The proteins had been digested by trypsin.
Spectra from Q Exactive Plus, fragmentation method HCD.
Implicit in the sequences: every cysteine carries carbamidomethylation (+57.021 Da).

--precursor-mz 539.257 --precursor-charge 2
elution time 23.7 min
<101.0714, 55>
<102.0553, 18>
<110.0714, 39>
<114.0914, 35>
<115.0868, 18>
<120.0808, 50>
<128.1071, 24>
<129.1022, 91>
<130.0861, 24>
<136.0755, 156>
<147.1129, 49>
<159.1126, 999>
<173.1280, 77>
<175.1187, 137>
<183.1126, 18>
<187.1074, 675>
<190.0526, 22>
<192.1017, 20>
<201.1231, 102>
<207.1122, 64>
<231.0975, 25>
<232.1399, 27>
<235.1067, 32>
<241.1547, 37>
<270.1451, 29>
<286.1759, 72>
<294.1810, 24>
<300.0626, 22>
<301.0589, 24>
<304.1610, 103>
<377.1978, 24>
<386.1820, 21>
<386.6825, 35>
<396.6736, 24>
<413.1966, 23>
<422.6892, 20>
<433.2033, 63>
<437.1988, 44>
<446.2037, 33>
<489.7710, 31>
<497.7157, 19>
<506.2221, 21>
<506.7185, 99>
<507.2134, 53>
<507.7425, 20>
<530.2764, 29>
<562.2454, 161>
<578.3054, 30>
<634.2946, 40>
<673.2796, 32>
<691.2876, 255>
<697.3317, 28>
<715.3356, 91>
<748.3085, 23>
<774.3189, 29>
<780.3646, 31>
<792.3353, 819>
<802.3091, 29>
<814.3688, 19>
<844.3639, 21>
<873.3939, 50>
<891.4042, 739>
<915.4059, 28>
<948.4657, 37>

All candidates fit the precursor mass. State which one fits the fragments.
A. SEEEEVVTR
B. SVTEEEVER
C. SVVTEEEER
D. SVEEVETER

Final answer: C, SVVTEEEER. A count of matched b and y ions gives 1 for A, 5 for B, 11 for C and 5 for D.

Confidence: 99%
Peak labels: 175.1187 is y1+ +R | 304.1610 is y2+ +E | 433.2033 is y3+ +E | 562.2454 is y4+ +E | 691.2876 is y5+ +E | 792.3353 is y6+ +T | 396.6736 is y6++ | 891.4042 is y7+ +V | 446.2037 is y7++ | 187.1074 is b2+ +SV | 286.1759 is b3+ +V | 673.2796 is y5-H2O+ | 774.3189 is y6-H2O+ | 873.3939 is y7-H2O+ | 437.1988 is y7-H2O++ | 159.1126 is a2+ | 173.1280 is internal VT-CO | 183.1126 is internal VT-H2O | 201.1231 is internal VT | 231.0975 is internal TE | 102.0553 is Imm-E